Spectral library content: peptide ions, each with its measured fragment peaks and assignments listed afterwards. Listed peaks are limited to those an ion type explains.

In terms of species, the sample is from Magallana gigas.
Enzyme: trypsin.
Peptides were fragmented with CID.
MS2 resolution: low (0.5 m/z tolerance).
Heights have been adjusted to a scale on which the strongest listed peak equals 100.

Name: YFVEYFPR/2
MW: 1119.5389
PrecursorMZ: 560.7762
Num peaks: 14
272.3 7 y2
283.2 30 a2
311.1 35 b2
410.1 10 b3
419.3 21 y3
539.2 10 b4
582.4 28 y4
702.2 10 b5
711.4 47 y5
712.4 2 y5 M+1
810.5 100 y6
811.6 3 y6 M+1
849.3 8 b6
957.5 3 y7
Posterior probability: 99%

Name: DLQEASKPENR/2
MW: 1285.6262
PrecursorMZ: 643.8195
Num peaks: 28
201.2 4 a2
229.1 3 b2
272.3 5 y2-NH3
289.3 25 y2
329.3 5 a3
340.2 4 b3-NH3
465.8 5 y8++
469.3 3 b4-NH3
486.3 10 b4
498.4 4 y4-NH3
515.4 95 y4
516.4 12 y4 M+1
529.7 43 y9++
586.8 100 y10++
634.8 51 parent-H2O++
712.5 3 y6-H2O
730.5 39 y6
731.6 9 y6 M+1
754.6 3 b7-H2O
801.5 29 y7
802.6 7 y7 M+1
912.5 3 y8-H2O
930.6 19 y8
931.6 8 y8 M+1
980.6 3 b9-H2O
998.5 16 b9
999.6 5 b9 M+1
1058.6 4 y9
Posterior probability: 99%

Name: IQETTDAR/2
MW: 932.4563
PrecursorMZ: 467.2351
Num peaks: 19
175.2 1 y1
225.1 8 b2-NH3
242.1 20 b2
246.2 26 y2
361.3 2 y3
371.2 7 b3
401.9 7 y7-H2O++
410.9 9 y7++
458.4 39 parent-H2O++
563.4 17 y5
564.4 1 y5 M+1
670.4 4 b6-H2O
674.4 9 y6-H2O
688.3 13 b6
689.5 2 b6 M+1
692.4 100 y6
693.4 11 y6 M+1
803.5 2 y7-NH3
820.4 2 y7
Posterior probability: 99%